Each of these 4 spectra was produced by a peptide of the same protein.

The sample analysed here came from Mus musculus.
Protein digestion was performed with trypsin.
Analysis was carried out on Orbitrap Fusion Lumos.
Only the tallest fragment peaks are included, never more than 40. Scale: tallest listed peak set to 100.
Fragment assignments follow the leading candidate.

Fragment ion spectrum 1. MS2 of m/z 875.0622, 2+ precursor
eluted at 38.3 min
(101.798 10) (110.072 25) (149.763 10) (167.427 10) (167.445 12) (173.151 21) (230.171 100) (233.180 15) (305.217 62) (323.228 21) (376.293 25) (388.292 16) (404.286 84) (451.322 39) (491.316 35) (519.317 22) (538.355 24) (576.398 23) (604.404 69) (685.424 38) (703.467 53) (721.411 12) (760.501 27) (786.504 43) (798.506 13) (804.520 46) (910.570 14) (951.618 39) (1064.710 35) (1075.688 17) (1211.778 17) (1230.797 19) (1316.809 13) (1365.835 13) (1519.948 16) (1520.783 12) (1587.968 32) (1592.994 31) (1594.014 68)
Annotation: 305.217 cleaved tag; 376.293 a1; 404.286 b1; 451.322 y1; 491.316 a2; 519.317 b2; 538.355 y2; 685.424 y3; 798.506 y4; 951.618 b3; 1064.710 b4; 1211.778 b5; 1230.797 y5
Match: (tmtpro)-VDK(tmtpro)IFSK(tmtpro) (prob. 99%)

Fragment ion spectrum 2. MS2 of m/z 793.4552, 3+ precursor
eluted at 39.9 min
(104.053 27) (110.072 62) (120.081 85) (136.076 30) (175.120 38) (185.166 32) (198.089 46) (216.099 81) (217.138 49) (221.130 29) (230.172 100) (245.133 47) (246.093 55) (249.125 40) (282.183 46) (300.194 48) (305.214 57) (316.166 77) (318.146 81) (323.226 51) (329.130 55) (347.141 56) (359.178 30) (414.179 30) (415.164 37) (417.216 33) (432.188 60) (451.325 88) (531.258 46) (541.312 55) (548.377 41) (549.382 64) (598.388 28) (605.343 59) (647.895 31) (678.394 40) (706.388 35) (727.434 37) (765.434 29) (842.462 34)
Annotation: 120.081 imm. F; 305.214 cleaved tag; 451.325 y1; 541.312 b4 2+; 598.388 y2; 605.343 b5 2+; 727.434 y3; 842.462 y4
Match: (tmtpro)-NK(tmtpro)DDQITLDEFK(tmtpro) (prob. 99%)

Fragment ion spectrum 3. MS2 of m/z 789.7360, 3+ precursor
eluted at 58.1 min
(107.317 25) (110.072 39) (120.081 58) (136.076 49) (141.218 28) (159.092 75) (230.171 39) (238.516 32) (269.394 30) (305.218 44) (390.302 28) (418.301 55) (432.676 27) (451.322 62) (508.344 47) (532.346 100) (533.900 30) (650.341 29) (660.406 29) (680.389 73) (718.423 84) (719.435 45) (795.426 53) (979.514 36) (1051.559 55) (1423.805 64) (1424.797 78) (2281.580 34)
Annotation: 120.081 imm. F; 136.076 imm. Y; 159.092 imm. W; 305.218 cleaved tag; 390.302 a1; 418.301 b1; 451.322 y1; 508.344 y2; 532.346 b2; 680.389 y4; 718.423 b3; 795.426 y5
Match: (tmtpro)-LNWAFNMYDLDGDGK(tmtpro) (prob. 99%)

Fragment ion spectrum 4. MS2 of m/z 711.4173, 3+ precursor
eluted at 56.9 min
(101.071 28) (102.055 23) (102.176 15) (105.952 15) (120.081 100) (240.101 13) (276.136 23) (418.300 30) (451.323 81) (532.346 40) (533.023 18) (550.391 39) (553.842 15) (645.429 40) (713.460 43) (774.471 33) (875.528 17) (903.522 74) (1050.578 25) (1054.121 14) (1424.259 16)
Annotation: 101.071 imm. Q; 102.055 imm. E; 120.081 imm. F; 276.136 FQ internal; 418.300 b1; 451.323 y1; 532.346 b2; 550.391 y2; 645.429 b3; 713.460 y3; 774.471 b4; 903.522 b5; 1050.578 b6
Match: (tmtpro)-LNLEEFQQLYVK(tmtpro) (prob. 99%)

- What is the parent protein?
  Visinin-like protein 1 (Vsnl1, P62761).

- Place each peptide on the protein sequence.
  LNLEEFQQLYVK (43-54), LNWAFNMYDLDGDGK (101-115), VDKIFSK (151-157), NKDDQITLDEFK (161-172).

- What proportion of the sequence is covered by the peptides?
  46 of 191 residues covered (24%).